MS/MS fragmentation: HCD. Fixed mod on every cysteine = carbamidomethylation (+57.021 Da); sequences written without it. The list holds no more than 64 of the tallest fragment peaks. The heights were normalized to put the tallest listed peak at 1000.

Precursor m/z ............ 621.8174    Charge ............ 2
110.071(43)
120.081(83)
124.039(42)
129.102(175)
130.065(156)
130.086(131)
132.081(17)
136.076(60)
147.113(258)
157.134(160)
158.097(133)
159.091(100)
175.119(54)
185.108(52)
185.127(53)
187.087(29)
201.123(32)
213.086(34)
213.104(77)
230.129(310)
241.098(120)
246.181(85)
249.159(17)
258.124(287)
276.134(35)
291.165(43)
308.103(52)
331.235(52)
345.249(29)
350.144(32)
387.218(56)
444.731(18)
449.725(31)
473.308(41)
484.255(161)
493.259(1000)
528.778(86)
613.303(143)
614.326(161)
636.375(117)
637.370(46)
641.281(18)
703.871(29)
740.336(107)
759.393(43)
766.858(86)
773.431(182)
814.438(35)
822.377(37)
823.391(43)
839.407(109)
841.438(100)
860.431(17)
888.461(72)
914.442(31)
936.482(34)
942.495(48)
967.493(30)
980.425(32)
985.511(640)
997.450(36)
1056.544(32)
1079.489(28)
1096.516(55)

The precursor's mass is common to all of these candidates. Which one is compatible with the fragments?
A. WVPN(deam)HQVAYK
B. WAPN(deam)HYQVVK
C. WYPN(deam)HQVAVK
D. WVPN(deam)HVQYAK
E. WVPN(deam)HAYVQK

B, namely WAPN(deam)HYQVVK. Ion types: b and y; matched: 5 for A, 16 for B, 7 for C, 5 for D and 5 for E.

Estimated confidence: 99%
Peak labels:
110.07,imm H
129.10,y1-18
130.09,y1-17
136.08,imm Y
147.11,y1
159.09,imm W
213.09,PN(deam) internal
230.13,a2
246.18,y2
258.12,b2
345.25,y3
350.14,PN(deam)H internal
387.22,y6^2
444.73,y7^2
473.31,y4
493.26,y8^2
528.78,y9^2
613.30,parent-17^2
636.38,y5
740.34,PN(deam)HYQV internal
773.43,y6
888.46,y7
980.43,b8-17
985.51,y8
997.45,b8
1056.54,y9
1079.49,b9-17
1096.52,b9